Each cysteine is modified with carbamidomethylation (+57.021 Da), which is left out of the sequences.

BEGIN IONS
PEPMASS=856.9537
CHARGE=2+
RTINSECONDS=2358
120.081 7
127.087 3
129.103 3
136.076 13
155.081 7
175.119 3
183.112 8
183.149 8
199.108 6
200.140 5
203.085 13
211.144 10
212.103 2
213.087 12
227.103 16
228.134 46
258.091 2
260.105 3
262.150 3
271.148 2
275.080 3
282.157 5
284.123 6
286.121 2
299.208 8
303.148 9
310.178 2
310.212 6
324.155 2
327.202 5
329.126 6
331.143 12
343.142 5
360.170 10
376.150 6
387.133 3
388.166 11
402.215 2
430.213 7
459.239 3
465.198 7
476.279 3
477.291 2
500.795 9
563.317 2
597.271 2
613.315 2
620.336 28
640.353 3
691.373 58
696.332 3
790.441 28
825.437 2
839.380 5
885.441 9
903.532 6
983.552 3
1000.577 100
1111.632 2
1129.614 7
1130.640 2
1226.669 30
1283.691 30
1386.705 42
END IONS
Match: GLVCGPEPLVAGSTLSR (probable, 95%)
Modified residues: only the fixed ones
Matched intensity: 64%
From protein: Keratin, type II cuticular Hb4 (KRT84, Q9NSB2)
Taxon: Homo sapiens
Neutral mass: 1711.893 Da
Peak assignments: 127.087 GP-CO internal; 155.081 GP internal; 175.119 y(1); 183.149 PL-CO internal; 199.108 PE-CO internal; 211.144 PL internal; 227.103 PE internal; 228.134 VAG internal; 260.105 VC internal; 262.150 y(2); 284.123 GPE internal; 310.212 PLV internal; 324.155 PEP internal; 402.215 a(4); 430.213 b(4); 476.279 y(4); 500.795 y(10)(2+); 563.317 y(5); 620.336 y(6); 691.373 y(7); 790.441 y(8); 903.532 y(9); 983.552 y(10)-NH3; 1000.577 y(10); 1129.614 y(11); 1226.669 y(12); 1283.691 y(13)

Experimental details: Biological source: Homo sapiens. For these spectra the fragmentation method was HCD.